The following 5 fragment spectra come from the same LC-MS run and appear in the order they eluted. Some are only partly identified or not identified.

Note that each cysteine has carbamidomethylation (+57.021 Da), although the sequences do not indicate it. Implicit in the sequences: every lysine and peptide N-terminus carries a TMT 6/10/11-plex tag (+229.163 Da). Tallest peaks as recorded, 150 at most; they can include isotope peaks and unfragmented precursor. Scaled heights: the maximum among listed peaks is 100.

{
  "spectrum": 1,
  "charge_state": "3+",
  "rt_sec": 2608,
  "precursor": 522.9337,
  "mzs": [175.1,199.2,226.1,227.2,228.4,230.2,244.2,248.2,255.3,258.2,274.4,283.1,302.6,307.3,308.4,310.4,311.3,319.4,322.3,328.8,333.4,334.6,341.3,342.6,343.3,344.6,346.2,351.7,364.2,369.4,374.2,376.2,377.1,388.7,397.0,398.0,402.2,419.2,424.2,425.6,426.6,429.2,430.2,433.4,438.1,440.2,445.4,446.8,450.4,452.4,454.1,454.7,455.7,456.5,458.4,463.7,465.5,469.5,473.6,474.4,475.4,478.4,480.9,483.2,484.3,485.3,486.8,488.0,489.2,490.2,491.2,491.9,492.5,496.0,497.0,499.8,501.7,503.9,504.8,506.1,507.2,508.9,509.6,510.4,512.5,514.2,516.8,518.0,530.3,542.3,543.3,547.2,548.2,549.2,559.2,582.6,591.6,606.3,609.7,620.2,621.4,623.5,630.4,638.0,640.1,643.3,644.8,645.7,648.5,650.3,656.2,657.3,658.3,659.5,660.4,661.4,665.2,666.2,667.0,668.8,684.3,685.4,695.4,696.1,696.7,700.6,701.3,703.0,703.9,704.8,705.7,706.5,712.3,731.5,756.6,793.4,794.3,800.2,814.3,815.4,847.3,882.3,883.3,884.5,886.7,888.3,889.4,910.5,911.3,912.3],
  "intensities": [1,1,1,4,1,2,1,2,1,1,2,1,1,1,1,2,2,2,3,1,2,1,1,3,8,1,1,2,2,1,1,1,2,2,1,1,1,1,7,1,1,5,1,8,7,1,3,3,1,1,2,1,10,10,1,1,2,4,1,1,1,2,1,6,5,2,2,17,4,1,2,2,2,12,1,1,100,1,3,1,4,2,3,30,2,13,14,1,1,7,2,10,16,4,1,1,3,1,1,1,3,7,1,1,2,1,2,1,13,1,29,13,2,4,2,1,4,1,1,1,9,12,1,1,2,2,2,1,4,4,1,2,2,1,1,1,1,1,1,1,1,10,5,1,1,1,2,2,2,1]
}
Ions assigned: 343.3: y5++, 429.2: b3+, 430.2: b3+ iso1, 501.7: b8-H2O++ or b8-NH3++, 510.4: b8++, 514.2: a4+, 542.3: b4+, 543.3: b4+ iso1, 548.2: y4+, 549.2: y4+ iso1, 656.2: b5+, 657.3: b5+ iso1, 685.4: y5+, 882.3: b7+, 883.3: b7+ iso1
ID: AGALNPEHPQ[+0.9840]M[+15.9949]R [0.70] or AGALN[+0.9840]PEHPQM[+15.9949]R [0.15]
The site of the modification is ambiguous.

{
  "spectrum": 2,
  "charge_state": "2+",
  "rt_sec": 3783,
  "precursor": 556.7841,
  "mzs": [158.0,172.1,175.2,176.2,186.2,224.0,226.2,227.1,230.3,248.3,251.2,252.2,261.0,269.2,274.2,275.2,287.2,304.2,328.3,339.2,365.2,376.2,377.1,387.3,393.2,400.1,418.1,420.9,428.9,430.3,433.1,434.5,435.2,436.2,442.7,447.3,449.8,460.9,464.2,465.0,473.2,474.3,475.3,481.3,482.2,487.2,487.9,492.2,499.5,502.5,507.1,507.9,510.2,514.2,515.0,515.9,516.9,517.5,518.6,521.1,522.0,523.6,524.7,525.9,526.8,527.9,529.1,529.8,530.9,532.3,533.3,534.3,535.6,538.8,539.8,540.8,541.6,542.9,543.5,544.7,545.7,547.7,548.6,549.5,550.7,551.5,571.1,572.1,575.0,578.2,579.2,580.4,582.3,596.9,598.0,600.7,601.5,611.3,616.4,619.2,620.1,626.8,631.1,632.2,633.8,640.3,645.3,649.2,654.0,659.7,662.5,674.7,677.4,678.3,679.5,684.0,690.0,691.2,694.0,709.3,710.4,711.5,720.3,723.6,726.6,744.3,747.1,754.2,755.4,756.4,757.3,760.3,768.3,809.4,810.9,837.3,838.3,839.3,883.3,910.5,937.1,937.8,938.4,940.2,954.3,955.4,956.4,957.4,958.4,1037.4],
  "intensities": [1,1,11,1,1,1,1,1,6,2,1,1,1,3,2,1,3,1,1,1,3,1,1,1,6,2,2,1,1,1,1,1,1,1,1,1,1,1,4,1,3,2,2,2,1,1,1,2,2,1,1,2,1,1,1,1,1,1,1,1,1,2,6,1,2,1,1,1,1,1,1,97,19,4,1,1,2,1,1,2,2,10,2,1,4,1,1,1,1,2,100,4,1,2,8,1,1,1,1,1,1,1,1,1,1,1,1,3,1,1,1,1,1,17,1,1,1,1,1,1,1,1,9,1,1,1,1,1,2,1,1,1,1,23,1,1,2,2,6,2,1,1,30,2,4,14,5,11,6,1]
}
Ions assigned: 175.2: y1+, 287.2: y2-NH3+, 365.2: a1+, 393.2: b1+, 418.1: y3-NH3+, 464.2: b2+, 534.3: y4+, 547.7: precursor-H2O++, 579.2: b3+, 649.2: y5+, 678.3: b4+, 679.5: b4+ iso1, 720.3: y6+, 809.4: b5+, 910.5: a6+, 938.4: b6+
ID: YADVMER [0.99]
Bond coverage: 6 of 6
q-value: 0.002
Cleavage: one end was not made by the enzyme
Order not fixed by the main ion series: none

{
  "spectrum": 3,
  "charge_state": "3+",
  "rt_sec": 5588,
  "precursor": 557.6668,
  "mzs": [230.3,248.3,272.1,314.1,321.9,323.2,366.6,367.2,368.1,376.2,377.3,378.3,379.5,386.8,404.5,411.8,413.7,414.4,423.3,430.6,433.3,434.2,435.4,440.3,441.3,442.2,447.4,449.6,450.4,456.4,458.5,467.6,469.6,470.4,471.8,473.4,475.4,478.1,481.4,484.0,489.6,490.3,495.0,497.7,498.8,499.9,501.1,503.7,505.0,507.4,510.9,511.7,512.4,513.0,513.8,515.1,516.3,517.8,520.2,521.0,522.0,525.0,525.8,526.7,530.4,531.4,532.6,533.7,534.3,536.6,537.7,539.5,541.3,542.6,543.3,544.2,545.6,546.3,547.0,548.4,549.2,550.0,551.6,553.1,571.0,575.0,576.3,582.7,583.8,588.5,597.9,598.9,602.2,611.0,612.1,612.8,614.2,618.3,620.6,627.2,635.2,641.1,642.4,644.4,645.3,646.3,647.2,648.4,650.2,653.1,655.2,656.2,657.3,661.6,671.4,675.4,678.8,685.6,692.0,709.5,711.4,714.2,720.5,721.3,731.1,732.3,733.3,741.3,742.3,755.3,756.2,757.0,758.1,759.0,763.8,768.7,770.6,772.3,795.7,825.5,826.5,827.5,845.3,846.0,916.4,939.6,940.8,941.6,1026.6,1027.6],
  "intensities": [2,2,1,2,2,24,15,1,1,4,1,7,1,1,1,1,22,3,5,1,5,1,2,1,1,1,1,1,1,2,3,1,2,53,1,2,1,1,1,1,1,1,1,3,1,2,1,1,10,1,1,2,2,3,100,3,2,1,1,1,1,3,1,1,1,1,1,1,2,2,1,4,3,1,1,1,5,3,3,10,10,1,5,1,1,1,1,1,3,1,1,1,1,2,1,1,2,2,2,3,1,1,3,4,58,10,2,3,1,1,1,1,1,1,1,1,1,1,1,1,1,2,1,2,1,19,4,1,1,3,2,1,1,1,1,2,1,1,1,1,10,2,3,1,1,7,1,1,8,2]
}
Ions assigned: 323.2: y4++, 366.6: y5++, 376.2: y1+, 377.3: y1+ iso1, 378.3: b6++, 413.7: b7++, 423.3: y6++, 433.3: y2+, 434.2: y2+ iso1, 470.4: b8++, 505.0: b9-H2O++, 513.8: b9++, 548.4: y3+, 642.4: b5+, 645.3: y4+, 646.3: y4+ iso1, 732.3: y5+, 733.3: y5+ iso1, 826.5: b7+, 827.5: b7+ iso1, 939.6: b8+, 940.8: b8+ iso1, 1026.6: b9+, 1027.6: b9+ iso1
ID: GAVNALAISPDGK [0.99]
Bond coverage: 8 of 12
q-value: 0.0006
From protein: WD-40 repeat protein (PAPYR_7682, A0ABQ8UCF2)
Protein positions: 556-568
Organism: Paratrimastix pyriformis
Cleavage: one end was not made by the enzyme
Order not fixed by the main ion series: G1-A5

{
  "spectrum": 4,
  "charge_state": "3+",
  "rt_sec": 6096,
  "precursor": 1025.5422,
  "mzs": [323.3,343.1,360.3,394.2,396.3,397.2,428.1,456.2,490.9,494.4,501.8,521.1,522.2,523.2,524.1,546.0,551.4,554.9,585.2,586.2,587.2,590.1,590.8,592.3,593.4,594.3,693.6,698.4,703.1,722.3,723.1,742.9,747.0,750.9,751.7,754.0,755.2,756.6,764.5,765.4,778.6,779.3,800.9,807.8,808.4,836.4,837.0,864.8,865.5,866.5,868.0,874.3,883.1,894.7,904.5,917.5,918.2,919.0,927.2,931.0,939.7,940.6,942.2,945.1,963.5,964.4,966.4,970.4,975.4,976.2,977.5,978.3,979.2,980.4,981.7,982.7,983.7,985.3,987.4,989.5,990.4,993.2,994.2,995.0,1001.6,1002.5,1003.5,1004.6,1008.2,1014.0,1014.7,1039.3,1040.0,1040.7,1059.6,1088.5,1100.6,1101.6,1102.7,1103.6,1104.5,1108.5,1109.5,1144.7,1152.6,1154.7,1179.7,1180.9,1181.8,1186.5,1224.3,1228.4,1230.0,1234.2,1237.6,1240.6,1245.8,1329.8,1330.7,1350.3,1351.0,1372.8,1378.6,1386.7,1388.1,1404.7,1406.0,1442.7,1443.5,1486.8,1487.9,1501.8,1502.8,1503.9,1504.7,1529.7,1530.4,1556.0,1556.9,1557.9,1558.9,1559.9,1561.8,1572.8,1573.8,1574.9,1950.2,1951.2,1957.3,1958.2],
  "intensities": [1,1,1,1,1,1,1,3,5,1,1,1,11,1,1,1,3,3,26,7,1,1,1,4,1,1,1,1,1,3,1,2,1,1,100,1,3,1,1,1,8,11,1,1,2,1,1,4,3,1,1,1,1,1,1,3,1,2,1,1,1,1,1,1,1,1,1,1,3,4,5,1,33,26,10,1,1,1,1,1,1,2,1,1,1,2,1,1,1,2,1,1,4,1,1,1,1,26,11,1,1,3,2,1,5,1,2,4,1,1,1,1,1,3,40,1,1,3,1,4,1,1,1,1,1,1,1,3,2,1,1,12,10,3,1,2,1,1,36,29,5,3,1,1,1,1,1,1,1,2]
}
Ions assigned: 490.9: y9++, 551.4: b8++, 554.9: y10++, 585.2: y5+, 586.2: y5+ iso1, 592.3: b3+, 593.4: b3+ iso1, 751.7: y14++, 864.8: y17++, 980.4: y9+, 1101.6: b8+, 1102.7: b8+ iso1, 1108.5: y10+, 1109.5: y10+ iso1, 1442.7: b12-NH3+, 1443.5: b12-NH3+ iso1, 1501.8: y14+, 1502.8: y14+ iso1
ID: YQAPGQQVPM[+15.9949]GGLPPQAQPQGLPQGQR at M+1 [0.90]
Bond coverage: 7 of 26
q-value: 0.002
From protein: Nuclear transport factor 2 (PAPYR_1340, A0ABQ8UTJ8)
Protein positions: 378-404
Organism: Paratrimastix pyriformis
Order not fixed by the main ion series: Y1-A3, P4-V8, P9-M10, G11-L13, P14-A17, P19-L22, P23-R27

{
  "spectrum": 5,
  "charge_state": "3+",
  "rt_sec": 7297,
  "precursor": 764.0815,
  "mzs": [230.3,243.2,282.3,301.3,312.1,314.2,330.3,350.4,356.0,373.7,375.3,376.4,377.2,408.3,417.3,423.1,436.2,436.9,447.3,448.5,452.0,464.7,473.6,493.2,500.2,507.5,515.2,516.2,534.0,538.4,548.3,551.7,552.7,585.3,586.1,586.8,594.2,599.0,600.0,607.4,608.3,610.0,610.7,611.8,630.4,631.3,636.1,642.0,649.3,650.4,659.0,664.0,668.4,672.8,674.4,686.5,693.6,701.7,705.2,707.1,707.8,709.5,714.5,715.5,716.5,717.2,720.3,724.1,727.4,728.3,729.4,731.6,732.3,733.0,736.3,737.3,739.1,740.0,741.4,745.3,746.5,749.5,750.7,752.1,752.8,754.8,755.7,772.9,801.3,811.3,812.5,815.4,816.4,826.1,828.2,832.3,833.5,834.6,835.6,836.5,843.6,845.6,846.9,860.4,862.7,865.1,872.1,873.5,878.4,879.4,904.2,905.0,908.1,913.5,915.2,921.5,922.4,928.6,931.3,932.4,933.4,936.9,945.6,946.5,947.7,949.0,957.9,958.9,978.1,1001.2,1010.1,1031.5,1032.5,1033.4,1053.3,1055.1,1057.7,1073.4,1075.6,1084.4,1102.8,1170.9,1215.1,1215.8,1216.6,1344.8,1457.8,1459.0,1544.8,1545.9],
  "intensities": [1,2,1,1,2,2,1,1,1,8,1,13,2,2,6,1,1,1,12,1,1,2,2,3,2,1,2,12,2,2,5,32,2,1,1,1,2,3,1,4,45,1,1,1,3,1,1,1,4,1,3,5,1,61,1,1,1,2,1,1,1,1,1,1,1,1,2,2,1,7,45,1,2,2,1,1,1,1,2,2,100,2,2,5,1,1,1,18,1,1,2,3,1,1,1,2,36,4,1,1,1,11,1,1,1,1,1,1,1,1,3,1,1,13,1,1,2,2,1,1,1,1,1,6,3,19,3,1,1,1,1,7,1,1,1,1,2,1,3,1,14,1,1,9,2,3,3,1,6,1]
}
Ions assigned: 373.7: y5++, 376.4: y1+, 377.2: y1+ iso1, 417.3: y6++, 447.3: y2+, 516.2: b7++, 538.4: y8++, 548.3: y3+, 551.7: b8++, 608.3: b9++, 649.3: y4+, 650.4: y4+ iso1, 664.0: b10-H2O++, 672.8: b10++, 729.4: b11++, 746.5: y5+, 772.9: b12++, 812.5: b13-H2O++, 815.4: y6-H2O+, 816.4: y6-H2O+ iso1, 833.5: y6+, 834.6: y6+ iso1, 845.6: b6+, 913.5: b15-H2O++, 922.4: b15++, 946.5: y7+, 947.7: y7+ iso1, 949.0: b16-H2O++, 957.9: b16++, 1031.5: b7+, 1032.5: b7+ iso1, 1075.6: y8+, 1102.8: b8+, 1215.8: b9+, 1216.6: b9+ iso1, 1344.8: b10+, 1457.8: b11+, 1459.0: b11+ iso1, 1544.8: b12+, 1545.9: b12+ iso1
ID: AVDDSQWAIELSPTTAK [0.99]
Bond coverage: 11 of 16
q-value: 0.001
From protein: Stress-induced-phosphoprotein 1 (PAPYR_2912, A0ABQ8UND4)
Protein positions: 64-80
Organism: Paratrimastix pyriformis
Cleavage: one end was not made by the enzyme
Order not fixed by the main ion series: A1-Q6

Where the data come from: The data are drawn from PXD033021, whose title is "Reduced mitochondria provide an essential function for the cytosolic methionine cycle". Species sampled: Paratrimastix pyriformis. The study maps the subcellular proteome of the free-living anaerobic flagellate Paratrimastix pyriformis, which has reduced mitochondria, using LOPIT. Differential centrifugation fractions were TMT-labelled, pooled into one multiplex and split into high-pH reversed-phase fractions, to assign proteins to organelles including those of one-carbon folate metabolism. The sample: material: cells; tmt channels: differential centrifugation subcellular fractions (LOPIT). The peptides come from proteins digested with trypsin. Mass spectrometer Orbitrap Fusion, fragmentation CID. The fragment scans are low resolution (about ±0.5 m/z).